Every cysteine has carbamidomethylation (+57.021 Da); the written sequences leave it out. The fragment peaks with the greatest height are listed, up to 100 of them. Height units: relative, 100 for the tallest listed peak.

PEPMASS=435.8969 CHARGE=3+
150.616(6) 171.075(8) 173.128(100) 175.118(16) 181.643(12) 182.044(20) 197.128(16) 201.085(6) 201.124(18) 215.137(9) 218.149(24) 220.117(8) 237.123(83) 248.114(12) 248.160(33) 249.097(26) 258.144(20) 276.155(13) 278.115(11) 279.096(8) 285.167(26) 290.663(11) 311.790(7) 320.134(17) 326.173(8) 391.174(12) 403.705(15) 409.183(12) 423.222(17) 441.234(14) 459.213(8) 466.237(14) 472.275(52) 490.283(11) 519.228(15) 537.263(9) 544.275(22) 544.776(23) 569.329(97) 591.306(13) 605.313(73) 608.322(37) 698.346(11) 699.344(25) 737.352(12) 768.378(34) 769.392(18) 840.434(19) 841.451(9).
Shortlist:
* SLQHAAEPPVEK (99%)
PTMs: none
Elemental formula: C57H92N16O19
Calculated mass: 1304.6725 Da
Matched intensity: 46%
Backbone bonds with an ion: 6 of 11
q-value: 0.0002
Protein's organism: Saccharomyces cerevisiae
Specificity: one end was not made by the enzyme
Ions assigned: 173.128 a2+; 197.128 internal PV; 201.085 internal AE; 201.124 b2+; 258.144 y2-H2O+; 276.155 y2+; 285.167 y5++; 409.183 internal HAAE; 423.222 internal EPPV; 466.237 b4+; 472.275 y4+; 544.275 y10-H2O++; 544.776 y10-NH3++; 569.329 y5+; 608.322 b6+; 737.352 b7+; 840.434 y8+

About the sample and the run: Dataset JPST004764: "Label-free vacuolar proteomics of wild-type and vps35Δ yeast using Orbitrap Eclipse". The specimen is from Saccharomyces cerevisiae. Proteins were subjected to digestion with trypsin. Fragmentation: HCD; instrument: Orbitrap Eclipse.